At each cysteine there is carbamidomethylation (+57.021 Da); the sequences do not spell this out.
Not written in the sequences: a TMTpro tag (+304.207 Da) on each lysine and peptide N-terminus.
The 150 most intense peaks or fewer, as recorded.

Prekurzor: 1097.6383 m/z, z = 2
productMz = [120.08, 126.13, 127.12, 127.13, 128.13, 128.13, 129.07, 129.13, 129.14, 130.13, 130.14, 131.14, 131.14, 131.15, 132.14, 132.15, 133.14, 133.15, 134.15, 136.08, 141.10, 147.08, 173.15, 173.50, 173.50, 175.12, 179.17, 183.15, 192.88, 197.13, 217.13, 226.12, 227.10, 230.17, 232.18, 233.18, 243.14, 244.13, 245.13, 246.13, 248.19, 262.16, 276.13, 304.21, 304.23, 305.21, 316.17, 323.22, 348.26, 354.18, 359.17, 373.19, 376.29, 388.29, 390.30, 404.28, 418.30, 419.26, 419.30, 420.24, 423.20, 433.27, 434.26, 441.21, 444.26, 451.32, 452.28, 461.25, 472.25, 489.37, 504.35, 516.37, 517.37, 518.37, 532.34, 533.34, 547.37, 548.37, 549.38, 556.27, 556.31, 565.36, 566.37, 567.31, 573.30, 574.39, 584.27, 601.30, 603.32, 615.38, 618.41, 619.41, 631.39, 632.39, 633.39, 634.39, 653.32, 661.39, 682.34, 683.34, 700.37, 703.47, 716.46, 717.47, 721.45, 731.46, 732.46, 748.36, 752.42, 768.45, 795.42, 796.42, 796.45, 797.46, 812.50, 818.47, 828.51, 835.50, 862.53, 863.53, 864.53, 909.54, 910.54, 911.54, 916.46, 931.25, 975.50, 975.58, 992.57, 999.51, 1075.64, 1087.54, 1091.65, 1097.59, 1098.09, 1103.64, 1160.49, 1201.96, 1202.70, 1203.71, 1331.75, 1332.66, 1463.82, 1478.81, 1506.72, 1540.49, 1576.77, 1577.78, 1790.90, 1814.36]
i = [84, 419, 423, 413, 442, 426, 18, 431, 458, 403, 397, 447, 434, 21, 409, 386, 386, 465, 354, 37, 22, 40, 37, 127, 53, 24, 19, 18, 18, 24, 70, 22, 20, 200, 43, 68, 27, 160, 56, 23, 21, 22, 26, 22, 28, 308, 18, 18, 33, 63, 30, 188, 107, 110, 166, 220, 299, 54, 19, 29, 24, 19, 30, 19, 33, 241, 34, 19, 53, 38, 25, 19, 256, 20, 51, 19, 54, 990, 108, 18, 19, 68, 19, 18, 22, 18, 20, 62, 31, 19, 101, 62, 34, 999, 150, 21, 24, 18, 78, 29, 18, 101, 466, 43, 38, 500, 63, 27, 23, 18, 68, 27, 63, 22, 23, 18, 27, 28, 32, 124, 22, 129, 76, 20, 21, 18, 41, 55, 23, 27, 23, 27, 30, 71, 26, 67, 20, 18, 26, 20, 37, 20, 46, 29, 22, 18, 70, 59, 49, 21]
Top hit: LVDVPFQVEFPAPK
Confidence in the match: high
Modified residues: only the fixed ones
Elemental formula: C93[13C]14H166N18[15N]4O26
Calculated monoisotopic mass: 2193.2695 Da
Precursor mass error: -3.4 ppm
Share of listed intensity explained: 77%
Backbone bonds with an ion: 12 of 13
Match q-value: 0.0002
Protein: Amyloid beta precursor protein binding family B member 1 (Apbb1, P46933)
Organism: Rattus norvegicus
Stretches of unproven order: P11-A12
Annotation: F immonium = 120.08 | reporter = 126.13 | reporter = 127.12 | reporter = 127.13 | reporter = 128.13 | reporter = 128.13 | reporter = 129.13 | reporter = 129.14 | reporter = 130.13 | reporter = 130.14 | reporter = 131.14 | reporter = 131.14 | reporter = 131.15 | reporter = 132.14 | reporter = 132.15 | reporter = 133.14 | reporter = 133.15 | reporter = 134.15 | int. VP = 197.13 | int. PF-CO = 217.13 | int. PF = 245.13 | int. PF iso1 = 246.13 | int. FQ = 276.13 | whole tag = 305.21 | int. FPA = 316.17 | int. PFQ = 373.19 | a(1) = 390.30 | b(1) = 418.30 | b(1) iso1 = 419.30 | y(1) = 451.32 | int. VPFQ = 472.25 | a(2) = 489.37 | b(2) = 517.37 | b(2) iso1 = 518.37 | y(2) = 548.37 | y(2) iso1 = 549.38 | int. PFQVE = 601.30 | b(3) = 632.39 | b(3) iso1 = 633.39 | b(3) iso2 = 634.39 | a(4) = 703.47 | y(4) = 716.46 | y(4) iso1 = 717.47 | b(4) = 731.46 | b(4) iso1 = 732.46 | int. PFQVEF = 748.36 | b(5) = 828.51 | y(5) = 863.53 | y(5) iso1 = 864.53 | b(6) = 975.58 | y(6) = 992.57 | a(7) = 1075.64 | y(7) = 1091.65 | b(7) = 1103.64 | b(8) = 1202.70 | b(8) iso1 = 1203.71 | b(9) = 1331.75 | y(10) = 1463.82 | b(10) = 1478.81

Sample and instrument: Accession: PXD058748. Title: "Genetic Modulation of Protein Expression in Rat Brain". Species sampled: Rattus norvegicus. Sample conditions: material: whole brain. Protease for the digest: trypsin. Note that the data were acquired on Orbitrap Fusion with HCD fragmentation.